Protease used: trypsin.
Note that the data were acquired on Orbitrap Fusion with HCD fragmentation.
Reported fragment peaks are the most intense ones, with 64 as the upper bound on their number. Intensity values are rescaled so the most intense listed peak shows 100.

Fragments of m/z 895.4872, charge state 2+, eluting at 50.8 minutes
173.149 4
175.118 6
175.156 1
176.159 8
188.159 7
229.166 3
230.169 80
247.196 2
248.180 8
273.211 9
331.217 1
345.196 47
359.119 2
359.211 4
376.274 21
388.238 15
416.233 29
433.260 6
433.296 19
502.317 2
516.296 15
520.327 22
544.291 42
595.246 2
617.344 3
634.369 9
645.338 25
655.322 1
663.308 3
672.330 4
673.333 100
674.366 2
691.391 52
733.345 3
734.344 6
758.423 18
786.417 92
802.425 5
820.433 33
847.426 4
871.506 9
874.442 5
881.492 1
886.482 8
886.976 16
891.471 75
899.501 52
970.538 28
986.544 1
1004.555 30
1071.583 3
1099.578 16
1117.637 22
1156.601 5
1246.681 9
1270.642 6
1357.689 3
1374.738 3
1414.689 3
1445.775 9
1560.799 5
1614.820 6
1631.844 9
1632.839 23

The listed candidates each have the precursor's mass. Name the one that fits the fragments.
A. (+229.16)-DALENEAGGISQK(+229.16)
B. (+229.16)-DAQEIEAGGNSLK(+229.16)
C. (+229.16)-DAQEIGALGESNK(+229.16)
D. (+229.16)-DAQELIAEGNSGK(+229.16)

D fits best. How many b and y ions match? 6 for A, 12 for B, 12 for C and 23 for D.

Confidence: very high, 99%
Matched peaks:
* 230.169 = cleaved tag
* 345.196 = b1+
* 376.274 = y1+
* 388.238 = a2+
* 416.233 = b2+
* 433.296 = y2+
* 502.317 = y3-H2O+
* 516.296 = a3+
* 520.327 = y3+
* 544.291 = b3+
* 617.344 = y4-NH3+
* 634.369 = y4+
* 645.338 = a4+
* 655.322 = b4-H2O+
* 673.333 = b4+
* 674.366 = y5-NH3+
* 691.391 = y5+
* 758.423 = a5+
* 786.417 = b5+
* 802.425 = y6-H2O+
* 820.433 = y6+
* 871.506 = a6+
* 874.442 = y7-NH3+
* 881.492 = b6-H2O+
* 886.482 = p-H2O++
* 886.976 = p-NH3++
* 891.471 = y7+
* 899.501 = b6+
* 970.538 = b7+
* 986.544 = y8-H2O+
* 1004.555 = y8+
* 1071.583 = a8+
* 1099.578 = b8+
* 1117.637 = y9+
* 1156.601 = b9+
* 1246.681 = y10+
* 1270.642 = b10+
* 1374.738 = y11+
* 1414.689 = b12+
* 1445.775 = y12+